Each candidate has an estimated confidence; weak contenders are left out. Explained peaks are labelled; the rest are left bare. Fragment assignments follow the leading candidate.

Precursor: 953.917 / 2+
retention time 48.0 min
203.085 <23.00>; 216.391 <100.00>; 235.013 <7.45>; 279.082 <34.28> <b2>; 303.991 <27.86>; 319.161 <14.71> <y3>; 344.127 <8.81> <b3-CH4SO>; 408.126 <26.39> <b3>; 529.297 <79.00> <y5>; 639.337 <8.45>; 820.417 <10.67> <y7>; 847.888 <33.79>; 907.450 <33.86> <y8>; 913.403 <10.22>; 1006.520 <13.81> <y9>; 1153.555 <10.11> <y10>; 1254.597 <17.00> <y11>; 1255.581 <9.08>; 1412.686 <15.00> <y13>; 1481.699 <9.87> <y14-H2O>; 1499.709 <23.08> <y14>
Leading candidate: MM[Oxidation]ESGTTM[Oxidation]VSYQPLGDK
Assignment confidence: 55%
Alternatives: M[Oxidation]MESGTTM[Oxidation]VSYQPLGDK, probability 45%
Taxon: Bos taurus

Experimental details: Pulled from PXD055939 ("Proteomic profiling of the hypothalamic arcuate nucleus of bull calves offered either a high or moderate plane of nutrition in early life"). The origin of the sample is Bos taurus. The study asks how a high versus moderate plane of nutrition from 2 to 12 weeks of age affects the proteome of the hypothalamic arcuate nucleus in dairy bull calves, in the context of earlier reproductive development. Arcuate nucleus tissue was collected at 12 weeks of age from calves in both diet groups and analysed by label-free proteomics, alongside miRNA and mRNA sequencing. Experimental condition: material: hypothalamic arcuate nucleus. Digestion: trypsin. Fragmentation was carried out by HCD, with Q Exactive HF as the instrument.